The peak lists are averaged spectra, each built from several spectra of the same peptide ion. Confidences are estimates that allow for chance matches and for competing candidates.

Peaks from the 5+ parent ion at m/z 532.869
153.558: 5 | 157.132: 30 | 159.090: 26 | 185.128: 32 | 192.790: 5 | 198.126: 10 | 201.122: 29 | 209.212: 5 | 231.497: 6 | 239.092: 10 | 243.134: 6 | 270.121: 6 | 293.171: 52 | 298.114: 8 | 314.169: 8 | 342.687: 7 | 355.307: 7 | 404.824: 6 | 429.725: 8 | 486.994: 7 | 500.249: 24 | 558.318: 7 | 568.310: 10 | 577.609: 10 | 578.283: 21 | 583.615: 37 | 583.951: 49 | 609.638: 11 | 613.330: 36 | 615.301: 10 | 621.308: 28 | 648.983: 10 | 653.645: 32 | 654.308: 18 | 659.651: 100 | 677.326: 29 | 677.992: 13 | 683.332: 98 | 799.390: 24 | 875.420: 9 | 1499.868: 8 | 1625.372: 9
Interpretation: ALEWLADIW[Oxidation]W[Oxidation]DDKKHYNPSLK [fair, 70%]; else ALEWLADIW[Oxidation]WDDKKH[Oxidation]YNPSLK [speculative, 10%]; else ALEWLADIWW[Oxidation]DDKKH[Oxidation]YNPSLK [speculative, 10%]
Fragment assignments (best match): y5 at 558.318 | y7++ at 429.725 | y13+++ at 583.615 | y14+++ at 621.308 | y15+++ at 659.651 | y16+++ at 683.332 | b2 at 185.128 | b3 at 314.169 | b4 at 500.249 | b5 at 613.330 | b7 at 799.390 | a2 at 157.132 | SL internal at 201.122 | LE internal at 243.134 | Imm-W at 159.090 | y13+++ isotope at 583.951

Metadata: Ion dissociation was performed by HCD.